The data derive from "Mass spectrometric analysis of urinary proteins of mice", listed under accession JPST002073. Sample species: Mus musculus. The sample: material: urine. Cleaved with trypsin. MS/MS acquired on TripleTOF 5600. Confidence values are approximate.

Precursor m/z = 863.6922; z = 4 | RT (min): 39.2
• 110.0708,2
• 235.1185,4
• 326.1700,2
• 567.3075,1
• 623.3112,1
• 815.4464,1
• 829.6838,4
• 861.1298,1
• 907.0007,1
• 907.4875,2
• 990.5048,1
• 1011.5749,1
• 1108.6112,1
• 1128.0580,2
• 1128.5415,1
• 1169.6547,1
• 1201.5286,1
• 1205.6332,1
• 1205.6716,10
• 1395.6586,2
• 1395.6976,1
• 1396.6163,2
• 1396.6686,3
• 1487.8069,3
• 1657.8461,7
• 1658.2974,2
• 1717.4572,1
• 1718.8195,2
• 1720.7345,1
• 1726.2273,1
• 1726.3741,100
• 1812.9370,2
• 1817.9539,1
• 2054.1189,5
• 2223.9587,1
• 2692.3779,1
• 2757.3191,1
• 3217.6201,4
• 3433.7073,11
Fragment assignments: 1011.5749 -> y8 | 1108.6112 -> y9 | 1205.6716 -> y10 | 1817.9539 -> y15 | 1128.0580 -> y18²⁺ | 2692.3779 -> y22 | 3217.6201 -> y27 | 1657.8461 -> y28²⁺ | 235.1185 -> b2 | 1726.3741 -> parent²⁺ | 110.0708 -> H immonium
Interpretation: HPPENGKPNILNC[+57.0215]YVTQFHPPHIEIQMLK (high)
Elemental formula: C156H239N43O42S2
Matched intensity: 69%
Bonds covered: 8 of 28
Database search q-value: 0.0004
Source protein: Beta-2-microglobulin (B2m, P01887)
Protein's organism: Mus musculus
Neutral mass: 3450.740 Da